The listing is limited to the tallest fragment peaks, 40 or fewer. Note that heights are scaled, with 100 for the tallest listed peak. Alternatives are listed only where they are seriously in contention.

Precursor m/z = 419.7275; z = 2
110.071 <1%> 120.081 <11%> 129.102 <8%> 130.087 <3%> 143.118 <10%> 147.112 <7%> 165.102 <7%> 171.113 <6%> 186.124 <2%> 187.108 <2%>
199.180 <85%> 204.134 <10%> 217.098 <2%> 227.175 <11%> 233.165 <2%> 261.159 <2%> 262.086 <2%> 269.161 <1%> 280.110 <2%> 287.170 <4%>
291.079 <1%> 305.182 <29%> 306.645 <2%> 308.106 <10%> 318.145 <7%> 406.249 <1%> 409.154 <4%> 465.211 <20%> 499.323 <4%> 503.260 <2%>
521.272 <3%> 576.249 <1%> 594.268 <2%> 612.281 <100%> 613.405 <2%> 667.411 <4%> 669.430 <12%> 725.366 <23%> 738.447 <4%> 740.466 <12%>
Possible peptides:
- LIFC[+57.0215]TGK (0.50)
- LLFC[+57.0215]TGK (0.50)
The I/L forms fit the peaks equally well.
Neutral mass: 837.440 Da
Peak identities, assuming the first: 147.11 y1, 204.13 y2, 305.18 y3, 465.21 y4, 612.28 y5, 306.65 y5++, 725.37 y6, 227.18 b2, 129.10 y1-H2O, 130.09 y1-NH3, 186.12 y2-H2O, 187.11 y2-NH3, 287.17 y3-H2O, 594.27 y5-H2O, 199.18 a2, 233.17 IF-CO internal, 261.16 IF internal, 262.09 C[+57.0215]T internal, 280.11 FC[+57.0215]-CO internal, 308.11 FC[+57.0215] internal, 409.15 FC[+57.0215]T internal, 120.08 imm. F

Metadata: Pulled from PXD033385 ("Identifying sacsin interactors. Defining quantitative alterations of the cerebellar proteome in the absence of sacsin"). The study covers Homo sapiens and Mus musculus. Sample conditions: strain: C57BL/6; material: cerebellum; genotype: Sacs knockout; extract: whole tissue lysate (8 M urea); method: Orbitrap Exploris 480. Cleaved with trypsin. Fragmentation mode: HCD.